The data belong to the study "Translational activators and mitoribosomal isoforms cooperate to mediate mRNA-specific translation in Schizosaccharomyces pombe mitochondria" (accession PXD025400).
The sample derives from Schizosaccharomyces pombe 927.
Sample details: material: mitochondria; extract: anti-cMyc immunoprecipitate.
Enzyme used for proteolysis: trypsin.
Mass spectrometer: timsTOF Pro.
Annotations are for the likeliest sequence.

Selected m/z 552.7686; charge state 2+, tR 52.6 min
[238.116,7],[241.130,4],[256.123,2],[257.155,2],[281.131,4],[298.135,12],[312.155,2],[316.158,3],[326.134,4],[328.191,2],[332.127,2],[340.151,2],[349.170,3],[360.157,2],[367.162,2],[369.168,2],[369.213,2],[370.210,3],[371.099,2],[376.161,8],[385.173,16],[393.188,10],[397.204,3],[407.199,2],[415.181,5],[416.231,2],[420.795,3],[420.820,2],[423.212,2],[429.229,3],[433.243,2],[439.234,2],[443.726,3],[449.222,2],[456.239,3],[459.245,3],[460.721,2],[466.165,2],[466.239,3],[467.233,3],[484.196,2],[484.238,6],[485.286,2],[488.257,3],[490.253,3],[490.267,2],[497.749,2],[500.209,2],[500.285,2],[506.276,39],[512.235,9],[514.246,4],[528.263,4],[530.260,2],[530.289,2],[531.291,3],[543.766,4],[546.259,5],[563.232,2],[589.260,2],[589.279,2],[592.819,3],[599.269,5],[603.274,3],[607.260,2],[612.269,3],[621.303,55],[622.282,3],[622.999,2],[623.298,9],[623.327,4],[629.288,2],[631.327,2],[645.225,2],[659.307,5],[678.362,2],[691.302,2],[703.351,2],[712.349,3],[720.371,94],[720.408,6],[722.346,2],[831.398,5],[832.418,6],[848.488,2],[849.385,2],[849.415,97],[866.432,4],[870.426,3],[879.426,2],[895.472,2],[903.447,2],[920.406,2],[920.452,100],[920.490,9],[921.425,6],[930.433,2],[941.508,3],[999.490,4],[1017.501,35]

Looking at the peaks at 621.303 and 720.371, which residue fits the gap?
Observed difference: 99.068. Matching residue: valine (V). Residue mass: 99.068.

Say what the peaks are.
  393.19 y(3)
  506.28 y(4)
  621.30 y(5)
  720.37 y(6)
  849.42 y(7)
  920.45 y(8)
  460.72 y(8)^2
  1017.50 y(9)
  385.17 b(4)
  484.24 b(5)
  599.27 b(6)
  712.35 b(7)
  930.43 b(9)
  376.16 y(3)-17
  488.26 y(4)-18
  703.35 y(6)-17
  831.40 y(7)-18
  999.49 y(9)-18
  238.12 b(3)-18
  367.16 b(4)-18
  466.24 b(5)-18
  543.77 p-18^2
  360.16 internal DIM
  415.18 internal AEVD
  512.24 internal PAEVD

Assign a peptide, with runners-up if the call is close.
SPAEVDIMSR - near certain, 99%

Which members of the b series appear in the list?
b4, b5, b6, b7 and b9.

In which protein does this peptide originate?
Uncharacterized peptidase C18A7.01 (SPBC18A7.01, Q9UUD8), residues 223 to 232.

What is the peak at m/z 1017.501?
m/z 1017.501 represents y(9), namely the last 9 residues (PAEVDIMSR), charge 1+.

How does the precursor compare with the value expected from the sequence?
That is an error of -4.9 ppm, since the calculated m/z is 552.7713.